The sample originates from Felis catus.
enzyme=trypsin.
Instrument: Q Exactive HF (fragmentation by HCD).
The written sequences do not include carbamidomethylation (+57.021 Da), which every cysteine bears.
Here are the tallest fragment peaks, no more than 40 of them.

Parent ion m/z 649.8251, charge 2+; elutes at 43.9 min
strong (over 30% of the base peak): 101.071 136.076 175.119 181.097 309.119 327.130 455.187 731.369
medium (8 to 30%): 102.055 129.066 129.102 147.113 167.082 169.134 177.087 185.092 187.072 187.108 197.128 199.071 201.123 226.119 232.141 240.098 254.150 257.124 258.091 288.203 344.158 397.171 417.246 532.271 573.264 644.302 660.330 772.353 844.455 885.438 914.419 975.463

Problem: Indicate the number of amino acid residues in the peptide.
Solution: The peptide is 11 residues long.

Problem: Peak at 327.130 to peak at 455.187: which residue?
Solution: Delta = 128.057; match: glutamine (Q) (residue mass 128.059).

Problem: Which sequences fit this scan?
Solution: [-17.0265]-QSQQIAQDELR
Assignment confidence: almost certain

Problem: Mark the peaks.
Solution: imm(Q) 101.07; imm(E) 102.06; y1 175.12; b2 199.07; internal QQ 257.12; y2 288.20; b3-H2O 309.12; b3 327.13; internal SQQ 344.16; y3 417.25; b4 455.19; y4 532.27; y5 660.33; y6 731.37; y7 844.46
Likely co-fragmented peptide: EGLDLQAPEDGR/2 at m/z 650.31, with b2 187.07; y2 232.14; y5 573.26; y6 644.30; y7 772.35; y8 885.44